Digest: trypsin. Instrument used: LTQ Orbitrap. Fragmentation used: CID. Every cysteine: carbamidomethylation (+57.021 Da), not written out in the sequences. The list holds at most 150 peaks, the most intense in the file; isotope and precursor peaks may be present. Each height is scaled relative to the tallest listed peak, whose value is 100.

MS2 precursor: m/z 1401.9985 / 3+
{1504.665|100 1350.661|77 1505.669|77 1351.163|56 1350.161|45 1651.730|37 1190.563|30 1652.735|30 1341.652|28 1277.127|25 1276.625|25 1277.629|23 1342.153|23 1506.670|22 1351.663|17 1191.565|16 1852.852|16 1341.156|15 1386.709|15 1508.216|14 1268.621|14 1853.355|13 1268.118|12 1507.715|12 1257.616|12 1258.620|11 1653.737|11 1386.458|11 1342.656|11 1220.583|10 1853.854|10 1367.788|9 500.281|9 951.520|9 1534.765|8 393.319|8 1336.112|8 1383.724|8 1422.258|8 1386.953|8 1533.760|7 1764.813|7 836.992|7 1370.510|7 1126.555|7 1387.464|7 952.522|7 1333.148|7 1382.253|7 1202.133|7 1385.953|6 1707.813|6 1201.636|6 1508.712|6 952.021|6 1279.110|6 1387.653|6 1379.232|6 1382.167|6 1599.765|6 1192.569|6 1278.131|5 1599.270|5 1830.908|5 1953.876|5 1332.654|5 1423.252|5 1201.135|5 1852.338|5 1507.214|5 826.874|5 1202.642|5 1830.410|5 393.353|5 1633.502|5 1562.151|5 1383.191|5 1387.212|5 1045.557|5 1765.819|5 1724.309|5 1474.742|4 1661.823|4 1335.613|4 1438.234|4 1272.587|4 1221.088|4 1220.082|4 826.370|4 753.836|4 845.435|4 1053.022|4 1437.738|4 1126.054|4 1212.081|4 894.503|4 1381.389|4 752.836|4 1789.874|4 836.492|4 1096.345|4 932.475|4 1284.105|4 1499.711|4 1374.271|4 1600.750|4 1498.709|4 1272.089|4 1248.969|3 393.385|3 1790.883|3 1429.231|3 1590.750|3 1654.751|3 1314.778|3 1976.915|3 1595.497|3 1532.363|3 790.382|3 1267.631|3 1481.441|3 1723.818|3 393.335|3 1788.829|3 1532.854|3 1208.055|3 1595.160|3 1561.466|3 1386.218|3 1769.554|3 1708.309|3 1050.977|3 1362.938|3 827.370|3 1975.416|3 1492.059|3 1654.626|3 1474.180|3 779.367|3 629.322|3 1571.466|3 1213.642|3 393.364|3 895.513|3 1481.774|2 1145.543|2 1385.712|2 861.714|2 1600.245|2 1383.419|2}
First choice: RPSYTNAPQEIYIQQGSGIFGMIFPGCPSTFEEPQQK at M+1
Reliability: leaning, 75%
Not ruled out: RPSYTNAPQEIYIQQ[Deamidated]GSGIFGMIFPGCPSTFEEPQQK, doubtful, 5%; anything else, doubtful, 20%
Fragment ions for the first candidate: [(500.281, "y4"), (629.322, "y5"), (752.836, "y13²⁺"), (790.382, "b7"), (826.370, "y14²⁺"), (826.874, "y14²⁺ 13C"), (827.370, "y14²⁺ 13C2"), (1126.054, "b20²⁺"), (1126.555, "b20²⁺ 13C"), (1190.563, "y10"), (1191.565, "y10 13C"), (1192.569, "y10 13C2"), (1220.082, "b22²⁺"), (1220.583, "b22²⁺ 13C"), (1221.088, "b22²⁺ 13C2"), (1257.616, "b11"), (1258.620, "b11 13C"), (1267.631, "b23-H2O²⁺"), (1268.118, "b23-NH3²⁺"), (1268.621, "b23-NH3²⁺ 13C"), (1276.625, "b23²⁺"), (1277.127, "b23²⁺ 13C"), (1277.629, "b23²⁺ 13C2"), (1278.131, "b23²⁺ 13C3"), (1335.613, "y24²⁺"), (1336.112, "y24²⁺ 13C"), (1341.156, "b24-H2O²⁺"), (1341.652, "b24-NH3²⁺"), (1342.153, "b24-NH3²⁺ 13C"), (1342.656, "b24-NH3²⁺ 13C2"), (1350.161, "b24²⁺"), (1350.661, "b24²⁺ 13C"), (1351.163, "b24²⁺ 13C2"), (1351.663, "b24²⁺ 13C3"), (1498.709, "b27-NH3²⁺"), (1504.665, "y13"), (1505.669, "y13 13C"), (1506.670, "y13 13C2"), (1507.214, "b27²⁺"), (1507.715, "b27²⁺ 13C"), (1508.216, "b27²⁺ 13C2"), (1508.712, "b27²⁺ 13C3"), (1533.760, "b13"), (1534.765, "b13 13C"), (1590.750, "b29-NH3²⁺"), (1651.730, "y14"), (1652.735, "y14 13C"), (1653.737, "y14 13C2"), (1654.751, "y14 13C3"), (1661.823, "b14"), (1764.813, "y15"), (1765.819, "y15 13C"), (1789.874, "b15"), (1790.883, "b15 13C"), (1852.338, "b33²⁺"), (1852.852, "b33²⁺ 13C"), (1853.355, "b33²⁺ 13C2"), (1853.854, "b33²⁺ 13C3"), (1975.416, "y35²⁺")]